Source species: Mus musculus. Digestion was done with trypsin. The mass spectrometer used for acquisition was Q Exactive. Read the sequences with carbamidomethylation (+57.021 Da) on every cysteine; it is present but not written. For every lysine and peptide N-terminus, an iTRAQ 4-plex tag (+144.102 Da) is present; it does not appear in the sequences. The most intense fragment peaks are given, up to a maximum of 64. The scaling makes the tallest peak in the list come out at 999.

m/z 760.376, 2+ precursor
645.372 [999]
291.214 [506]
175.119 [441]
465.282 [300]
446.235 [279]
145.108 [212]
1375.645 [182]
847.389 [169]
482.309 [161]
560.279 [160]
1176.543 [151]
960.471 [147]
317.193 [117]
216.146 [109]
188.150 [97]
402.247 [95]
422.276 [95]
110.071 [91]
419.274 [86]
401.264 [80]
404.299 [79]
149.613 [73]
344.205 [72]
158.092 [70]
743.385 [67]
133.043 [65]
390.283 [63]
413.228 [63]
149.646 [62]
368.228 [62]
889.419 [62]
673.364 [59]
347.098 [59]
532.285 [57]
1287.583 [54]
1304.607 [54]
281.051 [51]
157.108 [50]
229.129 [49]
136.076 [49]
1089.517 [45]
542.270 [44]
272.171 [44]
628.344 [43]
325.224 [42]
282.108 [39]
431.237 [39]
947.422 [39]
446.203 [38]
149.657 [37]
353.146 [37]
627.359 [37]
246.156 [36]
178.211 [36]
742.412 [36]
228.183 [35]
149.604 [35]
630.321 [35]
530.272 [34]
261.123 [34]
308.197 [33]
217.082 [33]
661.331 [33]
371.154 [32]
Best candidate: AQSELSGAADEAAR
Probability: 99%
PTMs: only the fixed ones
Theoretical neutral mass: 1518.7396 Da
Source protein: ATP synthase F(1) complex subunit delta, mitochondrial (Atp5f1d, Q9D3D9)
Location: 137-150
Organism: Mus musculus
Precursor neutral mass: 1518.737 Da
Marked peaks:
  175.119 y1
  246.156 y2
  317.193 y3
  446.235 y4
  847.389 y9
  960.471 y10
  1089.517 y11
  1176.543 y12
  1304.607 y13
  216.146 b1
  344.205 b2
  431.237 b3
  560.279 b4
  673.364 b5
  157.108 y1-H2O
  158.092 y1-NH3
  229.129 y2-NH3
  1287.583 y13-NH3
  413.228 b3-H2O
  542.270 b4-H2O
  188.150 a1
  532.285 a4
  645.372 a5
  145.108 tag ion